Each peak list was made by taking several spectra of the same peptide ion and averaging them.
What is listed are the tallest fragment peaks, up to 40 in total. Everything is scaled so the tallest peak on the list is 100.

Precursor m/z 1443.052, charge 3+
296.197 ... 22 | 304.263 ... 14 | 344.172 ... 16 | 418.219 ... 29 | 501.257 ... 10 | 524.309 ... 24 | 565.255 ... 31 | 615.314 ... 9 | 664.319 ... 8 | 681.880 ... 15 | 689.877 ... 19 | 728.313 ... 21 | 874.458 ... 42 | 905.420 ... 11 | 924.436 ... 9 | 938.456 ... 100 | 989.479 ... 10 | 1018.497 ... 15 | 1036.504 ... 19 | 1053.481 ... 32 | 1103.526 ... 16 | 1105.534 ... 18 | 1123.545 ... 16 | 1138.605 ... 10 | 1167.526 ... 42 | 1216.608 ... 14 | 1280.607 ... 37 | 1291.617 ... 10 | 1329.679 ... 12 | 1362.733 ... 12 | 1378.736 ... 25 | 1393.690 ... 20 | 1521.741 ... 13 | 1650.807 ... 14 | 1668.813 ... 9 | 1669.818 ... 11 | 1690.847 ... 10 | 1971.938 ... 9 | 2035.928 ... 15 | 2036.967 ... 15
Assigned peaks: 418.219: y3 +GWR | 565.255: y4 +M(ox) | 728.313: y5 +Y | 938.456: y7 +PL | 1053.481: y8 +D | 1167.526: y9 +N | 1280.607: y10 +L | 1393.690: y11 +L | 1521.741: y12 +Q | 2036.967: y17 | 1036.504: b10 | 1123.545: b11 +S | 1291.617: b13 +PA | 1668.813: b16 +YTL | 344.172: y2-NH3 | 501.257: y4-CH4SO | 664.319: y5-CH4SO | 874.458: y7-CH4SO | 989.479: y8-CH4SO | 1103.526: y9-CH4SO | 1216.608: y10-CH4SO | 1329.679: y11-CH4SO | 296.197: b3-H2O | 905.420: b9-H2O | 1018.497: b10-H2O | 1105.534: b11-H2O | 1650.807: b16-H2O | 524.309: internal PVVLD | 1669.818: b16 M+1
Matches:
* LSLYTAC(cam)GGISPAYTLPVVLDVGTN(deam)NQQLLNDPLYM(ox)GWR	50%
* LSLYTAC(cam)GGISPAYTLPVVLDVGTNN(deam)QQLLNDPLYM(ox)GWR	40%
Positional isomers that this scan does not fully resolve.

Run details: This sample is of Escherichia coli origin. Fragmentation: HCD.